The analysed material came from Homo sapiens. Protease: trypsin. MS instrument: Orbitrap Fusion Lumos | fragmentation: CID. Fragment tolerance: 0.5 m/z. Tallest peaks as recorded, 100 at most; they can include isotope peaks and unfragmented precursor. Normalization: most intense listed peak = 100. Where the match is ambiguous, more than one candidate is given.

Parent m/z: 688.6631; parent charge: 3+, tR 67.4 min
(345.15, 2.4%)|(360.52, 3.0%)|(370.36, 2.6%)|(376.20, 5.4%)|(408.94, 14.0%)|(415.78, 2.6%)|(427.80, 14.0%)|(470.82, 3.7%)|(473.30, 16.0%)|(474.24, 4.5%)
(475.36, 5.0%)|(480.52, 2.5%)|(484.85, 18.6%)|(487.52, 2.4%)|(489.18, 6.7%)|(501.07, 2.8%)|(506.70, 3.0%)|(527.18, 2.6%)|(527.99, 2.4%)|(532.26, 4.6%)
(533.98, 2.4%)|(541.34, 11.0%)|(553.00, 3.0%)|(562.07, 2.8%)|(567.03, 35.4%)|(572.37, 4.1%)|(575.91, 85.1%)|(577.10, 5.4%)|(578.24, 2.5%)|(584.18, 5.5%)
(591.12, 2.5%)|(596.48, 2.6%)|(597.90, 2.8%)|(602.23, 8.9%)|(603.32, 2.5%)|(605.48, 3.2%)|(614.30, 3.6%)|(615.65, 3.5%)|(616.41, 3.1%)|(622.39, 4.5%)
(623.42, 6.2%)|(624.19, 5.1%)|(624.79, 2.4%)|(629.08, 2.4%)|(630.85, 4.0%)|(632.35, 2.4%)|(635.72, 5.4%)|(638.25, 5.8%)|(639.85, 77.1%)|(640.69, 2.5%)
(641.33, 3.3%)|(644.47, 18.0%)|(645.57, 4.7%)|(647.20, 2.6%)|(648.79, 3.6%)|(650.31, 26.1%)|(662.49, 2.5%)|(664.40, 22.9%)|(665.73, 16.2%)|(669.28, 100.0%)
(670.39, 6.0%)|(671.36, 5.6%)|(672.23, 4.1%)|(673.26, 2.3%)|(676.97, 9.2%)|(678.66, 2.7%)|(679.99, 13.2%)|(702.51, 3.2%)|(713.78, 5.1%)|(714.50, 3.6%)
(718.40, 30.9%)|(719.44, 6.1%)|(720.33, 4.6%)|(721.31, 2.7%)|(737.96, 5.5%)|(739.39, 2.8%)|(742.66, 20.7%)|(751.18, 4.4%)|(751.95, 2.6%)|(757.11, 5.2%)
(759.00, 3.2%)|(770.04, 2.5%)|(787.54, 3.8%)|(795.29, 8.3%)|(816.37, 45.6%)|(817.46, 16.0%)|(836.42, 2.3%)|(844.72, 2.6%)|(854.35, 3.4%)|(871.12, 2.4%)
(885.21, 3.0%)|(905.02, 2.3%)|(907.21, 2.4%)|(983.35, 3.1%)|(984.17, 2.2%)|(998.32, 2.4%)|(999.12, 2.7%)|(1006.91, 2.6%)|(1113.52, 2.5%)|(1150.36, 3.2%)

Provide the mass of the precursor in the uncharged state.
2062.967 Da, where the mass equals 3 times (m/z − 1.00728).

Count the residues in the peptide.
16 amino acid residues.

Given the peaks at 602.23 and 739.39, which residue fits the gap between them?
That is a gap of 137.16, so it matches histidine (H) (residue mass 137.06).

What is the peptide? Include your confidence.
* [TMT6plex]-DLGSHDNLS[Phospho]PPFVNSR - 99%

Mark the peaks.
376.20 (y3+) | 622.39 (y5+) | 816.37 (y7+) | 408.94 (y7++) | 983.35 (y8+) | 345.15 (b1+) | 602.23 (b4+) | 739.39 (b5+) | 854.35 (b6+) | 427.80 (b6++) | 484.85 (b7++) | 541.34 (b8++) | 575.91 (b9-H3PO4++) | 664.40 (b10-H2O++) | 603.32 (b4+ 13C) | 817.46 (y7+ 13C) | 984.17 (y8+ 13C)

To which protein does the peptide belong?
Transcription factor 4 (TCF4, P15884), residues 84 to 99.

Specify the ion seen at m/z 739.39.
Assignment for m/z 739.39: b5+, i.e. the first 5 residues (DLGSH), charge 1+.